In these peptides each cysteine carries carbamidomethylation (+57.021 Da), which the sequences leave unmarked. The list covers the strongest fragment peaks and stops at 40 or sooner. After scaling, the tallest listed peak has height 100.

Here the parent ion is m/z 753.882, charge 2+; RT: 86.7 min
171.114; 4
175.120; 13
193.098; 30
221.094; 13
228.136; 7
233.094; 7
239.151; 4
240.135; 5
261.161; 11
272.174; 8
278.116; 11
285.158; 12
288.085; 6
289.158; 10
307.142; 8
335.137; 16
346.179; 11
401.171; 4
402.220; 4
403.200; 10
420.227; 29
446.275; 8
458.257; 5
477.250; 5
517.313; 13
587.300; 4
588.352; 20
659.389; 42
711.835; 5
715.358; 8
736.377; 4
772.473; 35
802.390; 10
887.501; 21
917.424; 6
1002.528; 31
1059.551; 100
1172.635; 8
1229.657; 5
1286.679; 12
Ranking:
  GYGGLGN(deam)DIAAASALR | 99%
Modifications: deamidation on N7; Calculated monoisotopic mass: 1505.7474 Da; Intensity explained: 74%; Observed mass: 1505.749 Da
Fragment annotation: {"1059.551": "y11", "659.389": "y7", "772.473": "y8", "1002.528": "y10", "193.098": "a2", "887.501": "y9", "588.352": "y6", "335.137": "b4", "517.313": "y5", "175.120": "y1", "221.094": "b2", "1286.679": "y14", "285.158": "internal GGLG", "278.116": "b3", "446.275": "y4", "1172.635": "y12", "307.142": "a4", "228.136": "internal GGL", "288.085": "internal GN(deam)D", "1229.657": "y13", "401.171": "internal LGN(deam)D", "171.114": "internal GL"}

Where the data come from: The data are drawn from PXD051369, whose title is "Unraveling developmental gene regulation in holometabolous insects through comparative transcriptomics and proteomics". This one is from Bombyx mori. The sample: material: whole animal; time: egg, freshly laid (white); stage: egg. Enzymatic digestion was performed using trypsin. Instrument: Orbitrap Exploris 480; fragmentation: HCD.